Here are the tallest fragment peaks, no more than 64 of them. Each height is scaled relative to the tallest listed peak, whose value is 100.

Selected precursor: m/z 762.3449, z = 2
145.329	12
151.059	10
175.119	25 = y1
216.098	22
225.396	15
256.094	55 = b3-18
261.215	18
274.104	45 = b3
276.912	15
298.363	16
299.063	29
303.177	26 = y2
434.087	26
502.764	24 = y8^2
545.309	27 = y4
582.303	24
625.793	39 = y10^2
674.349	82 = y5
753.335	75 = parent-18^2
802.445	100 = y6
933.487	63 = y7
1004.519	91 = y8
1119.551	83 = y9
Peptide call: GSEMDAMKEEIQR
Probability: 99%
Next best: none close
Molecular formula: C60H102N18O24S2
Mass error: -0.2 ppm
Explained intensity: 80%
Cleavages seen: 9 of 12
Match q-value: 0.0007
Protein: (thale cress) hypothetical protein (At3g52220, A0A384L4L6)
Residues: 59-71
Taxon: Arabidopsis thaliana
Residues whose order the peaks leave open: G1-E3, E10-I11

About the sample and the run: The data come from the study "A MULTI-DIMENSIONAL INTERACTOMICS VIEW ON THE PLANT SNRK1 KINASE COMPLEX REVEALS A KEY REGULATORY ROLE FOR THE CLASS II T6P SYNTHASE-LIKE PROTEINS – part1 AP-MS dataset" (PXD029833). The sample was prepared from Arabidopsis thaliana. Peptides were generated by digestion with trypsin.